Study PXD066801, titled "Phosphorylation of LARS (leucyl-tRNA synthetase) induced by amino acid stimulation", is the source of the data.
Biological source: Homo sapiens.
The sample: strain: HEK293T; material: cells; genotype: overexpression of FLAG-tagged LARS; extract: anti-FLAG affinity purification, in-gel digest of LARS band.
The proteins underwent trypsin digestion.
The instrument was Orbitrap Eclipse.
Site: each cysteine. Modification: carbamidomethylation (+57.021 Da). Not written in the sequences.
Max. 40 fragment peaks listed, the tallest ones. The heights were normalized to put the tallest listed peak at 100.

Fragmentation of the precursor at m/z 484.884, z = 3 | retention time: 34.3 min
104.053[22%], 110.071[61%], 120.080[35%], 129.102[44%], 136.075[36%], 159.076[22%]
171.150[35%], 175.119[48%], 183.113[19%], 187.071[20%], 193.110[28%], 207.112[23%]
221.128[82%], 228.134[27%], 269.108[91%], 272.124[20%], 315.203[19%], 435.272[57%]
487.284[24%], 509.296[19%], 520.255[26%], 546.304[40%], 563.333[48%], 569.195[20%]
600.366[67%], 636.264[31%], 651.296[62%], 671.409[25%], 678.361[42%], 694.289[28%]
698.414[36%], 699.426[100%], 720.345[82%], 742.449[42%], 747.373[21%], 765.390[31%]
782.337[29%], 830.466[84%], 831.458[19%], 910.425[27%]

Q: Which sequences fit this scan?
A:
* MHCGTTSDQFLR (0.99)

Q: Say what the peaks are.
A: 104.053 is imm(M) | 110.071 is imm(H) | 120.080 is imm(F) | 175.119 is y1 | 269.108 is b2 | 435.272 is y3 | 546.304 is y4-NH3 | 563.333 is y4 | 569.195 is b5-H2O | 678.361 is y5 | 747.373 is y6-H2O | 765.390 is y6

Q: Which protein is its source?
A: 26S proteasome non-ATPase regulatory subunit 1 (PSMD1, Q99460), residues 376 to 387.

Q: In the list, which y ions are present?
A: y1, y3, y4, y5 and y6.